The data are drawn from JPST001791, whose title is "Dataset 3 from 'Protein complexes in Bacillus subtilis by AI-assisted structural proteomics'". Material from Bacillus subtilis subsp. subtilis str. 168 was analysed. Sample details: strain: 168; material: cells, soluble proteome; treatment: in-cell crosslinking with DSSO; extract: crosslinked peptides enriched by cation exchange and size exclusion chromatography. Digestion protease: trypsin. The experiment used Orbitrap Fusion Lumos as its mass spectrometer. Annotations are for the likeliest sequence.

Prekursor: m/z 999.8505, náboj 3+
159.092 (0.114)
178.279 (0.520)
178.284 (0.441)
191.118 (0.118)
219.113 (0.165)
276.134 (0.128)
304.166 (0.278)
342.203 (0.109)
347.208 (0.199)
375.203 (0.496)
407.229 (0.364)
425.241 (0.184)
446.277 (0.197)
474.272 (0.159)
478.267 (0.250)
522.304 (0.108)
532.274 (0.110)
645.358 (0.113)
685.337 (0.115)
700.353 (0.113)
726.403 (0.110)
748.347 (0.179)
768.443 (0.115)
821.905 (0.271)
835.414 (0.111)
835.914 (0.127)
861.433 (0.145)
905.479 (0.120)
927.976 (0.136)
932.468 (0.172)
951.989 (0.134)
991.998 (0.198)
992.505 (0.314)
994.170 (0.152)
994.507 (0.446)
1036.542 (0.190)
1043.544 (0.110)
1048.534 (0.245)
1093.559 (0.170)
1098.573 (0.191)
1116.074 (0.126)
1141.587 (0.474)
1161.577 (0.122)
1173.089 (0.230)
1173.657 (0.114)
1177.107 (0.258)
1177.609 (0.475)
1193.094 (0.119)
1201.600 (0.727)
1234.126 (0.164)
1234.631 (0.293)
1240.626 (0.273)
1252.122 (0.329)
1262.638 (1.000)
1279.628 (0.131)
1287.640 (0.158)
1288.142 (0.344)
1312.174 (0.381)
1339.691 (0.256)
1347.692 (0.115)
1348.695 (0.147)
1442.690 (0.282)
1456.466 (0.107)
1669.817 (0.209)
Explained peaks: 276.134 = int. GFA, 304.166 = b3, 342.203 = int. VIE, 347.208 = a4, 375.203 = b4, 446.277 = a5, 474.272 = b5, 522.304 = y4, 768.443 = y6, 835.414 = y13^2, 835.914 = y13^2 M+1, 991.998 = y16^2, 992.505 = y16^2 M+1, 994.170 = prec-17^3, 994.507 = prec-17^3 M+1, 1036.542 = y8, 1048.534 = y17^2, 1141.587 = y19^2, 1177.107 = y20^2, 1177.609 = y20^2 M+1, 1234.126 = y21^2, 1234.631 = y21^2 M+1, 1262.638 = y22^2, 1279.628 = y10, 1312.174 = y23^2, 1347.692 = y24^2, 1442.690 = y11, 1669.817 = y13
Match: VGFAVGNASVIEAINLYQDHMFVSLFR
Conf.: 99%
Modifications: none | Precursor mass error: +2.6 ppm | Explained intensity: 50% | Bond coverage: 14 of 26 | Protein match: L-glutamine--4-(methylsulfanyl)-2-oxobutanoate aminotransferase (mtnE, O31665) | Organism: Bacillus subtilis | Residues whose order the peaks leave open: V1-F3, S9-V10, E12-I14, N15-L16, Q18-D19, H20-M21, F22-V23, S24-R27